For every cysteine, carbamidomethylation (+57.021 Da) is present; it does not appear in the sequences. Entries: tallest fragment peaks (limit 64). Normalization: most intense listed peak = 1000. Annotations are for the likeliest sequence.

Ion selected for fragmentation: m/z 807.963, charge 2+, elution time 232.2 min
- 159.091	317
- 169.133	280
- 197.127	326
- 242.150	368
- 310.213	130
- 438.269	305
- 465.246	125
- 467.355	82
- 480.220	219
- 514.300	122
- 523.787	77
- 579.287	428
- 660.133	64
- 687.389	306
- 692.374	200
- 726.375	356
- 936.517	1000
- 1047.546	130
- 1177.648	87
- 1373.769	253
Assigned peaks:
ion	m/z
y6	514.30
y8	726.38
y10	936.52
y12	1177.65
y14	1373.77
y14++	687.39
b2	242.15
b4	438.27
y11-NH3	1047.55
y11-H2O++	523.79
int(PV-CO)	169.13
int(PV)	197.13
int(PVL)	310.21
Best match: LQPVLQPLPS[Formyl]PGVGGK
Estimated probability: 40%
Observed mass: 1613.911 Da

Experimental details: The sample material stems from Homo sapiens. Recorded for this sample: strain: adipose tissue-derived mesenchymal stem cells (passage 4); material: small extracellular vesicles from culture supernatant; treatment: none (control); medium: serum-free advanced DMEM with GlutaMAX; time: 48 h conditioning; extract: ultracentrifugation-enriched small extracellular vesicles, tryptic digest. Digestion: trypsin. The mass spectrometer used for acquisition was Q Exactive HF.